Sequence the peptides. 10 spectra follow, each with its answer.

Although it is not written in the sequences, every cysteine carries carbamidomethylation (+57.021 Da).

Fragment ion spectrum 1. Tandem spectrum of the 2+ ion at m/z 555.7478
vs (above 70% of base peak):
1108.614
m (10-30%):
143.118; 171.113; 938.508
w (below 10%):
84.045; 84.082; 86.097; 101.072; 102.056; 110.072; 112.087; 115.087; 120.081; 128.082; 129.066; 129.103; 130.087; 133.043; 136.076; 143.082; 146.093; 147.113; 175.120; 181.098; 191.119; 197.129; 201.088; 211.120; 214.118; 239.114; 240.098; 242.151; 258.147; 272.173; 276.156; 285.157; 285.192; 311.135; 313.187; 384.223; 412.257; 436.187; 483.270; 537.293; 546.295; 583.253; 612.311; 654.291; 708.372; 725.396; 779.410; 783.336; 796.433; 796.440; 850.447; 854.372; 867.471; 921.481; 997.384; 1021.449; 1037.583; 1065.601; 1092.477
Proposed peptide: QQAEAFCEK
P(correct): 0.90
Formula: C46H71N13O17S
Error: -0.1 ppm
Bonds covered: 7 of 8
Annotated peaks:
imm. E-H2O	84.045
imm. K-NH3	84.082
a1	101.072
imm. E	102.056
imm. F	120.081
y1-H2O	129.103
y1-NH3	130.087
imm. C(cam)	133.043
y1	147.113
b2-H2O	239.114
b2-NH3	240.098
y2-H2O	258.147
y2	276.156
b3-NH3	311.135
y3	436.187
y4	583.253
y5	654.291
y6	783.336
y7	854.372

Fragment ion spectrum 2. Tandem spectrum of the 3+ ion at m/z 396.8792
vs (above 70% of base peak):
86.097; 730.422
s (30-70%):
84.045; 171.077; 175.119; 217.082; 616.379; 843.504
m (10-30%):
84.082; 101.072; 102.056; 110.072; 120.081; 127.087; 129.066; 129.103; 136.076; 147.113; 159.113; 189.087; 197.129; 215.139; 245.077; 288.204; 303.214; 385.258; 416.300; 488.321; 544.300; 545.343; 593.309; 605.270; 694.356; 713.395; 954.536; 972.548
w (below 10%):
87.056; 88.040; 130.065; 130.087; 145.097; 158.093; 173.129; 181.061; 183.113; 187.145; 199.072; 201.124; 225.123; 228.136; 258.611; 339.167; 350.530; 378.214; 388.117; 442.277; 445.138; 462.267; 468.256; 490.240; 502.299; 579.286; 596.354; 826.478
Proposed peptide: TDELNAELKR
P(correct): 0.99
Formula: C49H85N15O19
Error: +1.0 ppm
Bonds covered: 8 of 9
Annotated peaks:
imm. E-H2O	84.045
imm. K-NH3	84.082
imm. L/I	86.097
imm. N	87.056
imm. D	88.040
imm. E	102.056
y1-NH3	158.093
y1	175.119
a2	189.087
b2-H2O	199.072
b2	217.082
internal-LN	228.136
internal-DE	245.077
y2	303.214
y3	416.300
y4	545.343
y5	616.379
y6-NH3	713.395
y6	730.422
y7-NH3	826.478
y7	843.504
y8-H2O	954.536
y8	972.548

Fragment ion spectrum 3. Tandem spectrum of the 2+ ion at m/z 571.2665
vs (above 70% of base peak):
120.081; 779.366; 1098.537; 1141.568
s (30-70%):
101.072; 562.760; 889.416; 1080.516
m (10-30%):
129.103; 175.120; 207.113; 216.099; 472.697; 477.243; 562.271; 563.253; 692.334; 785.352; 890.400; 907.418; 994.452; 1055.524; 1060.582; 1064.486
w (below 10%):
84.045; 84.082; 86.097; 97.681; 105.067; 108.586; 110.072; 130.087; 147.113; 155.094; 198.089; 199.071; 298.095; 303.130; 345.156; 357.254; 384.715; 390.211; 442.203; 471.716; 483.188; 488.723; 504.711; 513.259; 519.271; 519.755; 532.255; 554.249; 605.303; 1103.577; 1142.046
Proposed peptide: FSQSSQSSQR
P(correct): 0.99
Formula: C45H72N16O19
Error: +2.2 ppm
Bonds covered: 8 of 9
Annotated peaks:
imm. Q-NH3	84.045
imm. Q	101.072
imm. F	120.081
y1	175.120
internal-SQ-H2O	198.089
a2	207.113
internal-SQ	216.099
internal-SQS	303.130
b3-H2O	345.156
y3	390.211
y4	477.243
y9-H2O++	488.723
parent-NH3++	562.760
y5	605.303
y6	692.334
y7	779.366
y8-H2O	889.416
y8-NH3	890.400
y8	907.418
y9	994.452

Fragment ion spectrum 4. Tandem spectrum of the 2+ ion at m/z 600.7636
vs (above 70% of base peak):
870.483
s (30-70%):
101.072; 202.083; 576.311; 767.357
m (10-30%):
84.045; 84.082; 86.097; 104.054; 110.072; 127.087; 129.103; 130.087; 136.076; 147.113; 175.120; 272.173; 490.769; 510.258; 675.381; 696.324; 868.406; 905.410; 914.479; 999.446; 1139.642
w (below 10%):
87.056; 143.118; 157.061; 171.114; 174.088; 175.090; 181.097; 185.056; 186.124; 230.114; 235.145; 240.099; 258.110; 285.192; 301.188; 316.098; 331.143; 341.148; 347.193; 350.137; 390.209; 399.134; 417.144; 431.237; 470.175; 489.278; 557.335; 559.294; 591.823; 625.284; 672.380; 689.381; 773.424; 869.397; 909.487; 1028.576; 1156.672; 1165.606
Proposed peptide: SNMTAADYAEK
P(correct): 0.99
Formula: C49H77N13O20S
Error: -0.2 ppm
Bonds covered: 8 of 10
Annotated peaks:
imm. E-H2O	84.045
imm. K-NH3	84.082
imm. N	87.056
imm. M	104.054
y1-H2O	129.103
y1-NH3	130.087
imm. Y	136.076
y1	147.113
a2	174.088
b2-NH3	185.056
b2	202.083
internal-AAD	258.110
b3-NH3	316.098
y3	347.193
internal-ADY	350.137
b4-NH3	417.144
y4	510.258
y5	625.284
y6	696.324
y7	767.357
y8	868.406
y9	999.446

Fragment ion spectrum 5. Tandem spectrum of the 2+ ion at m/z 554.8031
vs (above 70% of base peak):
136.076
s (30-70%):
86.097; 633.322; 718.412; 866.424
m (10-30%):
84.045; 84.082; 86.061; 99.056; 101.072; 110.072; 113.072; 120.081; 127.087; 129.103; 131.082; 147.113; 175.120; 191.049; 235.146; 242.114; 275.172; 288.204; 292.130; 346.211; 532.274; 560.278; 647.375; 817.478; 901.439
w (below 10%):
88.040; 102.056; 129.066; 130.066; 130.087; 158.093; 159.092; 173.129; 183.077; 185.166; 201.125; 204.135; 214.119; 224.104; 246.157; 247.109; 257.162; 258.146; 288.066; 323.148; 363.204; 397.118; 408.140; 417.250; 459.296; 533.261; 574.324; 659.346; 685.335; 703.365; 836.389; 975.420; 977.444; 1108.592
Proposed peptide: AGYVASTALAGK
P(correct): 0.99
Formula: C49H81N13O16
Error: -0.7 ppm
Bonds covered: 8 of 11
Annotated peaks:
imm. K-NH3	84.082
imm. L/I	86.097
a2	101.072
b2	129.066
y1-H2O	129.103
y1-NH3	130.087
imm. Y	136.076
y1	147.113
y2	204.135
y3-H2O	257.162
y3-NH3	258.146
y3	275.172
b3	292.130
y5	459.296
y7	647.375
y8	718.412
y9	817.478

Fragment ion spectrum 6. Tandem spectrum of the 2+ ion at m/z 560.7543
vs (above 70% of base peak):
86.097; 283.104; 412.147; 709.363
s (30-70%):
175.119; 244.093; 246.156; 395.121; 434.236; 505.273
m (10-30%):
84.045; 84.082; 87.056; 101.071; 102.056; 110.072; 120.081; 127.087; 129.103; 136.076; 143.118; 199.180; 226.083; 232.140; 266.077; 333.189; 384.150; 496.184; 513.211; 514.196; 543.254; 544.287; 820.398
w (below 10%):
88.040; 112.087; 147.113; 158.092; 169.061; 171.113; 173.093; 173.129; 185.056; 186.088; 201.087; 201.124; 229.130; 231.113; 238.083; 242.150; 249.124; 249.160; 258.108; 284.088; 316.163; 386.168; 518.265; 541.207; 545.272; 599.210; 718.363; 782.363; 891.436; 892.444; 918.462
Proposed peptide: [Gln->pyro-Glu]-QGNEFGATTGR
P(correct): 0.99
Formula: C46H69N15O18
Error: -0.4 ppm
Bonds covered: 8 of 10
Annotated peaks:
a1	84.045
imm. N	87.056
imm. Q	101.071
imm. E	102.056
imm. R-NH3	112.087
imm. F	120.081
y1-NH3	158.092
b2	169.061
internal-AT	173.093
y1	175.119
internal-NE-H2O	226.083
y2	232.140
internal-NE	244.093
b3-NH3	266.077
b3	283.104
y3-NH3	316.163
y3	333.189
a4	384.150
b4-NH3	395.121
b4	412.147
y4	434.236
y5	505.273
b5-H2O	541.207
y6-H2O	544.287
y6-NH3	545.272
b6-NH3	599.210
y7	709.363
y8-H2O	820.398

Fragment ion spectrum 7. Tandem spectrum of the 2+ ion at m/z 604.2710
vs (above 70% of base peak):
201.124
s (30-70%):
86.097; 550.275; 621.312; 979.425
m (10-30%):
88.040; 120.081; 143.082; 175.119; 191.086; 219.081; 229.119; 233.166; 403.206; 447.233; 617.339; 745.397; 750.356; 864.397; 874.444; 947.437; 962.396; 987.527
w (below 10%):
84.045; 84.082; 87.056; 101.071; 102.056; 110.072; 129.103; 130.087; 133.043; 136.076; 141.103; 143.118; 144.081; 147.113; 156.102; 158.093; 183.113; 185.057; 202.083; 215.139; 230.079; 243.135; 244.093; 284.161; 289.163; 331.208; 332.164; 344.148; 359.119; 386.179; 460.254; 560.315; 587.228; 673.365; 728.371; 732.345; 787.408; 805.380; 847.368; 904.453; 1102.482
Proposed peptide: DIDNEAFNNR
P(correct): 0.99
Formula: C49H74N16O20
Error: +0.8 ppm
Bonds covered: 8 of 9
Annotated peaks:
imm. E-H2O	84.045
imm. L/I	86.097
imm. N	87.056
a1	88.040
imm. E	102.056
imm. F	120.081
y1-NH3	158.093
y1	175.119
a2	201.124
internal-DN-CO	202.083
b2	229.119
internal-DN	230.079
internal-NE	244.093
y2	289.163
b3	344.148
internal-DNE	359.119
y3-NH3	386.179
y3	403.206
y4	550.275
b5	587.228
y5	621.312
y6-H2O	732.345
y6	750.356
y7-NH3	847.368
y7	864.397
y8-NH3	962.396
y8	979.425

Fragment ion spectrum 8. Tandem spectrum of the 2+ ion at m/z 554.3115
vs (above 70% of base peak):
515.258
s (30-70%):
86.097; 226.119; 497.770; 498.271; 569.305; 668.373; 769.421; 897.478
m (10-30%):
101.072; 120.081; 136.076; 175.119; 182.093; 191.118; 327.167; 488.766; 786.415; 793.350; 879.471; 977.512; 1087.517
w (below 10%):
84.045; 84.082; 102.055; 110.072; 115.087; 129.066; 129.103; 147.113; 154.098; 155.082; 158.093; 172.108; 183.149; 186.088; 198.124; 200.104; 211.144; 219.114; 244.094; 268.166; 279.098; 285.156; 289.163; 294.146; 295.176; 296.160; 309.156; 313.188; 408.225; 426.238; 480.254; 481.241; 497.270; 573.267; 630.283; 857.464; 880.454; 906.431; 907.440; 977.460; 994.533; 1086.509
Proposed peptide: IPQTVAPPER
P(correct): 0.99
Formula: C49H82N14O15
Error: +0.0 ppm
Bonds covered: 7 of 9
Annotated peaks:
imm. E-H2O	84.045
imm. L/I	86.097
imm. Q	101.072
imm. E	102.055
y1-NH3	158.093
y1	175.119
a2	183.149
internal-PQ-CO	198.124
b2	211.144
internal-PQ	226.119
internal-VAP	268.166
y5++	285.156
internal-PQT-H2O	309.156
internal-PQT	327.167
internal-PQTV	426.238
y4-H2O	480.254
y4-NH3	481.241
y9-H2O++	488.766
internal-PQTVA	497.270
y9++	497.770
y4	498.271
y5	569.305
y6	668.373
y7	769.421
y8-H2O	879.471
y8-NH3	880.454
y8	897.478
y9-NH3	977.512
y9	994.533

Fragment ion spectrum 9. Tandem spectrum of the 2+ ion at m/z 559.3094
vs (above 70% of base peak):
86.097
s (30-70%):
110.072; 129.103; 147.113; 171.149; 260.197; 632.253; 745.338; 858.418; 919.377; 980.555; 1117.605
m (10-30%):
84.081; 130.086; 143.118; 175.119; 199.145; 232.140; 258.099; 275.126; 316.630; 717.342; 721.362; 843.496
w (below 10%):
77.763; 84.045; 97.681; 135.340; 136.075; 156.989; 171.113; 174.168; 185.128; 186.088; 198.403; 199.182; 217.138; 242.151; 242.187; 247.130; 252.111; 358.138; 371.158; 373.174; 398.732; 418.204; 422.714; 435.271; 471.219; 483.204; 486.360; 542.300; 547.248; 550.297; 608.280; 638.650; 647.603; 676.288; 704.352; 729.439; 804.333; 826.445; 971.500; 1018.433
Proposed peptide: HHNQDIIIK
P(correct): 0.99
Formula: C49H80N16O14
Error: +0.2 ppm
Bonds covered: 7 of 8
Annotated peaks:
imm. Q-NH3	84.045
imm. K-NH3	84.081
imm. L/I	86.097
imm. H	110.072
y1-H2O	129.103
y1-NH3	130.086
y1	147.113
y2-H2O	242.187
a2	247.130
internal-HN	252.111
y2	260.197
b2	275.126
b5++	316.630
internal-NQD	358.138
b3-H2O	371.158
b6++	373.174
internal-NQDI	471.219
y4	486.360
parent-H2O++	550.297
b5	632.253
a6	717.342
y6	729.439
b6	745.338
y7	843.496
b7	858.418
b8	971.500
y8	980.555
parent	1117.605

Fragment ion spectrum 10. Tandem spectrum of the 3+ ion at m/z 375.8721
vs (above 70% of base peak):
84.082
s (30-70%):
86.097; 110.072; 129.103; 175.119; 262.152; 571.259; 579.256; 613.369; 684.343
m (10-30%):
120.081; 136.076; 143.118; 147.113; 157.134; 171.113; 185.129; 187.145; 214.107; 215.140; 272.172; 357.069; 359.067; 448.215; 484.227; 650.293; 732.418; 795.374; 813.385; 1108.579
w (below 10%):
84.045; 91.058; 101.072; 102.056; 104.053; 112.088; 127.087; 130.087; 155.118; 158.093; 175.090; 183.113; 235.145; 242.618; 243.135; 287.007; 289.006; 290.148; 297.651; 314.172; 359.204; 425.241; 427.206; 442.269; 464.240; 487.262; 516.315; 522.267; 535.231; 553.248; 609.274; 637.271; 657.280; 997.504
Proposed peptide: KALELSGHDR
P(correct): 0.99
Formula: C47H80N16O16
Error: +0.6 ppm
Bonds covered: 8 of 9
Annotated peaks:
imm. E-H2O	84.045
imm. K-NH3	84.082
imm. L/I	86.097
imm. E	102.056
imm. H	110.072
imm. R-NH3	112.088
y1-NH3	158.093
y1	175.119
b2-NH3	183.113
y3++	214.107
y4++	242.618
y2	290.148
internal-ALE	314.172
b4-NH3	425.241
y3	427.206
b4	442.269
y4	484.227
y5-H2O	553.248
y5	571.259
y6	684.343
y7-H2O	795.374
y7	813.385
y9	997.504

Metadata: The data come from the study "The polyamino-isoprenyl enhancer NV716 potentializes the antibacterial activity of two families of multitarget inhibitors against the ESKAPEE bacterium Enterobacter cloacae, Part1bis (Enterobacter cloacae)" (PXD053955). The sample material stems from Enterobacter cloacae. Proteolysis was carried out with trypsin. Mass spectrometer: Q Exactive Plus. Note that fragments of known charge are reported as if singly charged.